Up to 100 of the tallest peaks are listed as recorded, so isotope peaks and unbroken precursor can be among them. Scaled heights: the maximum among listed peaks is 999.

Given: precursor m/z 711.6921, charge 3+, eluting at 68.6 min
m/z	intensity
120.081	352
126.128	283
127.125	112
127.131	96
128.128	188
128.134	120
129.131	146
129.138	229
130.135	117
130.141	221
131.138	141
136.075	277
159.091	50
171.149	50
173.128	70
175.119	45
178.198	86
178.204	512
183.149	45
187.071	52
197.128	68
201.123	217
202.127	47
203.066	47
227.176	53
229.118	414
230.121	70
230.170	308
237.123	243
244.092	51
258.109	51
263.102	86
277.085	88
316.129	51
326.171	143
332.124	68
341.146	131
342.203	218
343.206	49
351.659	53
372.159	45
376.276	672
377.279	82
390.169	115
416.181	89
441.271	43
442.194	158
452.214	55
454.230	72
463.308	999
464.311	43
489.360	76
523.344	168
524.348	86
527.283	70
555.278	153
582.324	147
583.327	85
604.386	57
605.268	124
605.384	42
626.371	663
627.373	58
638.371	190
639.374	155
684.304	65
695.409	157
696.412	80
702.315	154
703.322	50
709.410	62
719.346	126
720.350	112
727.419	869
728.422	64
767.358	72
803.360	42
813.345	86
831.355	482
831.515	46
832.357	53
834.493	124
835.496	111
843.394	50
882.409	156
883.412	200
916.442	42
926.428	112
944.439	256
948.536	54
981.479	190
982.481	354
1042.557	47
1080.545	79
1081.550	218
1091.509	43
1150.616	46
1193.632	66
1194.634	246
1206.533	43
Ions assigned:
120.08: imm. F
126.13: tag reporter
127.13: tag reporter
127.13: tag reporter
128.13: tag reporter
128.13: tag reporter
129.13: tag reporter
129.14: tag reporter
130.14: tag reporter
130.14: tag reporter
131.14: tag reporter
136.08: imm. Y
173.13: internal SI-CO
201.12: internal SI
202.13: internal SI M+1
203.07: internal DS
230.17: whole tag
244.09: internal DQ
263.10: internal FD
277.09: internal M[+15.9949]E
341.15: internal PDQ
372.16: internal IM[+15.9949]E-H2O
376.28: y1
377.28: y1 M+1
390.17: internal IM[+15.9949]E
442.19: b4
454.23: internal PDQI
463.31: y2
464.31: y2 M+1
527.28: a5
555.28: b5
626.37: y3
627.37: y3 M+1
684.30: b6-H2O
702.32: b6
703.32: b6 M+1
709.41: y4-H2O
727.42: y4
728.42: y4 M+1
767.36: b7-CH4SO
803.36: a7
813.35: b7-H2O
831.36: b7
832.36: b7 M+1
916.44: a8
926.43: b8-H2O
944.44: b8
1042.56: y7
1091.51: b9
1206.53: b10
Top hit: TPDQIM[+15.9949]ELFDSITYSK[+229.1629]
Certainty: 0.99
Modifications: oxidation on M6 and a TMT 6/10/11-plex tag on K16
Mass error: -0.3 ppm
Explained intensity: 60%
Cleavages seen: 11 of 15
Order not shown by the fragments: T1-Q4, S11-I12

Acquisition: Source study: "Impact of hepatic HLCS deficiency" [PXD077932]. Species of origin: Mus musculus. Sample details: run type: fraction series; material: liver; genotype: Hlcs floxed; time: 24 h fasted; tmt mix: eGFP-injected control and iCre-injected Hlcs liver knockout; fraction: 2. Proteins were cut into peptides with trypsin. The spectra come from Orbitrap Fusion Lumos, and fragmentation was by HCD.